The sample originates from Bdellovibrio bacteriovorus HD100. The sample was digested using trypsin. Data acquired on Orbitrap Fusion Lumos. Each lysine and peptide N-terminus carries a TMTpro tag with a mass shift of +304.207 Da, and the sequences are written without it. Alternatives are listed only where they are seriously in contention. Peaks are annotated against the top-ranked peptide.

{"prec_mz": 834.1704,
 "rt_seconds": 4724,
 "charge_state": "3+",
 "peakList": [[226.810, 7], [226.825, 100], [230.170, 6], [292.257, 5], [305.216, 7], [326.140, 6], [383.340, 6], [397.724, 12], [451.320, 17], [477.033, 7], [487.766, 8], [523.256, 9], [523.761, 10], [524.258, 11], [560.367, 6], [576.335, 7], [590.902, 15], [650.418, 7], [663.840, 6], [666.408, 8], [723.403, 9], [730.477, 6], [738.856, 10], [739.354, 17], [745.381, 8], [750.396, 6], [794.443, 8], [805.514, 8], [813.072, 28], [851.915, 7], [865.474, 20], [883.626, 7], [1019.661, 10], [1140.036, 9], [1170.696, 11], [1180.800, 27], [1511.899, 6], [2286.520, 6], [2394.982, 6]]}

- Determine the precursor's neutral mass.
  From (m/z − 1.00728) × 3 we get 2499.489 Da.

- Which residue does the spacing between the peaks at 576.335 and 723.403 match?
  Gap 147.068: phenylalanine (F), residue mass 147.068.

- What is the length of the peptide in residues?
  Residues: 15.

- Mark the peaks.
  1180.800: y5
865.474: b6
451.320: y1
590.902: y5 2+
723.403: b4
794.443: b5
305.216: intact tag
883.626: y2
576.335: b3
730.477: int(PSIK)

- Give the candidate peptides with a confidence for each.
  AEAFAAVENIPSIKK
Reliability: 99%

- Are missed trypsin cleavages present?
  1 found, after K14.